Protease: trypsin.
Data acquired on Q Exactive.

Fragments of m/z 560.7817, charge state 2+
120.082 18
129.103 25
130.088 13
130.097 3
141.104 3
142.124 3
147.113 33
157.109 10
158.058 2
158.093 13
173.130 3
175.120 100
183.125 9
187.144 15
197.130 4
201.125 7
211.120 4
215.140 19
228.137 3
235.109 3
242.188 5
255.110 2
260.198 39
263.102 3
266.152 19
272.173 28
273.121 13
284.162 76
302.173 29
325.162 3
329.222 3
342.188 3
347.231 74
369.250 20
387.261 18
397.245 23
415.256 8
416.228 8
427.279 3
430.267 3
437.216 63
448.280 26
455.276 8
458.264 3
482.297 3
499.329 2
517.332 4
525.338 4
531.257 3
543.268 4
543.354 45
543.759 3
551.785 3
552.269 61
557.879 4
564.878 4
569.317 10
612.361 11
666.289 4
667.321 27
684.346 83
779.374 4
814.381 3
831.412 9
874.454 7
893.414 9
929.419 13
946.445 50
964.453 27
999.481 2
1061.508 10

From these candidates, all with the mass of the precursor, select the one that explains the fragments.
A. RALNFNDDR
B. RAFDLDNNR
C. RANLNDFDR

C
The matched b and y ions number 8 for A, 4 for B and 13 for C.

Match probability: 99%
Interpreted peaks: 120.08 -> immonium F, 157.11 -> y1-H2O, 158.09 -> y1-NH3, 175.12 -> y1, 211.12 -> b2-NH3, 228.14 -> b4 2+, 235.11 -> int. DF-CO, 263.10 -> int. DF, 273.12 -> y2-NH3, 325.16 -> b3-NH3, 342.19 -> b3, 427.28 -> a4, 437.22 -> y3, 455.28 -> b4, 552.27 -> precursor-NH3 2+, 569.32 -> b5, 666.29 -> y5, 667.32 -> b6-NH3, 684.35 -> b6, 779.37 -> y6, 814.38 -> b7-NH3, 831.41 -> b7, 893.41 -> y7, 929.42 -> b8-NH3, 946.45 -> b8, 964.45 -> y8